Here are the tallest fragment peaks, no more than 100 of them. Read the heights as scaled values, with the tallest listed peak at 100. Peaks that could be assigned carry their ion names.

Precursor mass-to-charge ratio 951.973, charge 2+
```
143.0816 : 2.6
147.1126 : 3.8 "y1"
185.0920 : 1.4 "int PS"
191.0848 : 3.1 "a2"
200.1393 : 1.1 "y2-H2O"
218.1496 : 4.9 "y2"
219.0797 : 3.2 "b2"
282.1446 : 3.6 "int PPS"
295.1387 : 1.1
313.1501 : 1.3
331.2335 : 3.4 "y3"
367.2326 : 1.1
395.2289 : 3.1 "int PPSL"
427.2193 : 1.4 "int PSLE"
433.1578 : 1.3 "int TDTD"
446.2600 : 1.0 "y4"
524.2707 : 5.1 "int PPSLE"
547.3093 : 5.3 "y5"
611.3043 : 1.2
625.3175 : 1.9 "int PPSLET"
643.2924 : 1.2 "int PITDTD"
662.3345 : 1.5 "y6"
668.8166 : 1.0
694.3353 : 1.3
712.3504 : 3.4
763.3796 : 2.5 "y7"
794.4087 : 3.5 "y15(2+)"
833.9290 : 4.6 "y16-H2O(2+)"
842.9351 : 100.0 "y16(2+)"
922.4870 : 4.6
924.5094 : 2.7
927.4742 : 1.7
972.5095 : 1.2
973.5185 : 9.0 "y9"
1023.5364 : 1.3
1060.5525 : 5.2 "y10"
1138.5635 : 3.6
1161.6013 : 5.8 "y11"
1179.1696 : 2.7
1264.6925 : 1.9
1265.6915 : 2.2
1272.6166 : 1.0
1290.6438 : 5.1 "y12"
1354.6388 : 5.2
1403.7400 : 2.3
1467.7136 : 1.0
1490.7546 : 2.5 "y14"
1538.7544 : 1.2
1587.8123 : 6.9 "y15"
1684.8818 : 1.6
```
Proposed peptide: SMPPSLETSPITDTDLAK
Confidence in the match: 0.99
Elemental formula: C81H135N19O31S
Calculated mass: 1901.9292 Da
Share of listed intensity explained: 80%
Taxon: Mus musculus
Measured neutral mass: 1901.931 Da
Stretches of unproven order: S1-M2, S5-L6, P10-I11

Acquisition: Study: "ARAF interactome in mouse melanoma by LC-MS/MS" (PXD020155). The material is from Mus musculus. Conditions of this sample: strain: NRAS-mutated mouse melanoma cells; material: cultured melanoma cells; medium: HAM F-12 with 10% fetal bovine serum; extract: anti-ARAF immunoprecipitation, on-bead tryptic digest. Proteolysis was carried out with trypsin. Fragmentation was carried out by HCD, with Q Exactive HF-X as the instrument.